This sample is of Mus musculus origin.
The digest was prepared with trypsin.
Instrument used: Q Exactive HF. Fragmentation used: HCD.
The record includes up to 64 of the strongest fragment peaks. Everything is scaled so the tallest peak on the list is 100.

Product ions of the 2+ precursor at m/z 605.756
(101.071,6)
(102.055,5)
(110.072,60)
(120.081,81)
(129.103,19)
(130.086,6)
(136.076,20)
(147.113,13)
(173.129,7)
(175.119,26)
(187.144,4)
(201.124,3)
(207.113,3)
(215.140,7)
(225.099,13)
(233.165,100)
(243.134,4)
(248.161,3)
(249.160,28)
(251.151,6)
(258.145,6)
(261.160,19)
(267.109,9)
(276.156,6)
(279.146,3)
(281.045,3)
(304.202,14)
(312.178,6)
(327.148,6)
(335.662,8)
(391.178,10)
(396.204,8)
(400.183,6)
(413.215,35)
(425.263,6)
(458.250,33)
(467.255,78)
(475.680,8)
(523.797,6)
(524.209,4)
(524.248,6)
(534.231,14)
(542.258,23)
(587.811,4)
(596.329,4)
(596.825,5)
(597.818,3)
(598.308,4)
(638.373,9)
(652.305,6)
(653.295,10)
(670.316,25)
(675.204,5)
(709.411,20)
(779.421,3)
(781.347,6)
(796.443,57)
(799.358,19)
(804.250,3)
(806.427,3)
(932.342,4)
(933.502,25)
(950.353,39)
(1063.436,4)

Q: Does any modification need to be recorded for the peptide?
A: Yes, as follows: trioxidation on C3.

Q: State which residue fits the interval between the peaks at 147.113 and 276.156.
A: Delta = 129.043; match: glutamate (E) (residue mass 129.043).

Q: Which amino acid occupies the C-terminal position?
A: K (lysine).

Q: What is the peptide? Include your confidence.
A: FIC[Trioxidation]EQEHEK (strong, 90%)

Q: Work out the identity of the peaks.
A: 101.071 [Q immonium] | 102.055 [E immonium] | 110.072 [H immonium] | 120.081 [F immonium] | 129.103 [y1-H2O] | 130.086 [y1-NH3] | 147.113 [y1] | 233.165 [a2] | 258.145 [y2-H2O] | 261.160 [b2] | 267.109 [int(EH)] | 276.156 [y2] | 281.045 [int(C[Trioxidation]E)] | 327.148 [y5-NH3²⁺] | 335.662 [y5²⁺] | 391.178 [y6-H2O²⁺] | 400.183 [y6²⁺] | 413.215 [y3] | 475.680 [y7²⁺] | 524.209 [int(EQEH)] | 524.248 [y4-H2O] | 542.258 [y4] | 652.305 [y5-H2O] | 653.295 [y5-NH3] | 670.316 [y5] | 781.347 [y6-H2O] | 799.358 [y6] | 932.342 [y7-H2O] | 950.353 [y7] | 1063.436 [y8]

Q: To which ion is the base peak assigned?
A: m/z 233.165 is labelled a2, which refers to the first 2 residues (FI), charge 1+, minus CO.

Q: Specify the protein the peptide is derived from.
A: Heat shock protein 105 kDa (Hsph1, Q61699), residues 657 to 665.